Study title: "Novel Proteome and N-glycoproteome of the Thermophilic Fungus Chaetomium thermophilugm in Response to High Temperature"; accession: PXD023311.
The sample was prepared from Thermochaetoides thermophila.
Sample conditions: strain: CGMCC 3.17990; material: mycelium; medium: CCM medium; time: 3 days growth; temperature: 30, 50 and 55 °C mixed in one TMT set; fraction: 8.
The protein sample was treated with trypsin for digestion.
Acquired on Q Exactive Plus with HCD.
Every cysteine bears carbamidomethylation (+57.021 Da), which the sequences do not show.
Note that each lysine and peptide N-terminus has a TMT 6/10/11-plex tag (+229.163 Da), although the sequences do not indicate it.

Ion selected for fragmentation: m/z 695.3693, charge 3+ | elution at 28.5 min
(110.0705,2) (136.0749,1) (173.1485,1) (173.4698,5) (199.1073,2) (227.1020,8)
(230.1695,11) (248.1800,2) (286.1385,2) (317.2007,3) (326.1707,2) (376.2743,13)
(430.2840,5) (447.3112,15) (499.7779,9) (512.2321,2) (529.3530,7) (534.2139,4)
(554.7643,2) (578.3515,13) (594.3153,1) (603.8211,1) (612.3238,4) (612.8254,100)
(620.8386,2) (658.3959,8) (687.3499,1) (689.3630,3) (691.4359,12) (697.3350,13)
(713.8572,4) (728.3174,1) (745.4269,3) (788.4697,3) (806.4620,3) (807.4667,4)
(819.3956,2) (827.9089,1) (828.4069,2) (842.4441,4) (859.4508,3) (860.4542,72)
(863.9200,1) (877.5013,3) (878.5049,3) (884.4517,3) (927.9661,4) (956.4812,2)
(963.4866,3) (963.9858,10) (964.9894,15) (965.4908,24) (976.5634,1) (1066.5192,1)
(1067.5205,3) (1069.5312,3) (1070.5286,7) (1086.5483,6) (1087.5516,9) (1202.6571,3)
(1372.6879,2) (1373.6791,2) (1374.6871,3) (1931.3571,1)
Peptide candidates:
1. SLVESDPEVADIMAK with a sodium ion in place of a proton (+21.982 Da); the site is not settled | fairly confident, 90%
Protein match: Serine hydroxymethyltransferase (CTHT_0016310, G0S282)
Taxon: Chaetomium thermophilum
Observed mass: 2083.086 Da
Annotated peaks: 230.1695 -> tag ion | 286.1385 -> int. VAD | 317.2007 -> b1 | 376.2743 -> y1 | 430.2840 -> b2 | 447.3112 -> y2 | 529.3530 -> b3 | 534.2139 -> int. PE(+21.98)VAD | 578.3515 -> y3 | 603.8211 -> y9-H2O 2+ | 612.8254 -> y9 2+ | 658.3959 -> b4 | 689.3630 -> p-H2O 3+ | 691.4359 -> y4 | 713.8572 -> y11 2+ | 745.4269 -> b5 | 806.4620 -> y5 | 819.3956 -> y13-NH3 2+ | 827.9089 -> y13 2+ | 828.4069 -> y13 2+ iso1 | 842.4441 -> b6-H2O | 860.4542 -> b6 | 877.5013 -> y6 | 878.5049 -> y6 iso1 | 884.4517 -> y14 2+ | 976.5634 -> y7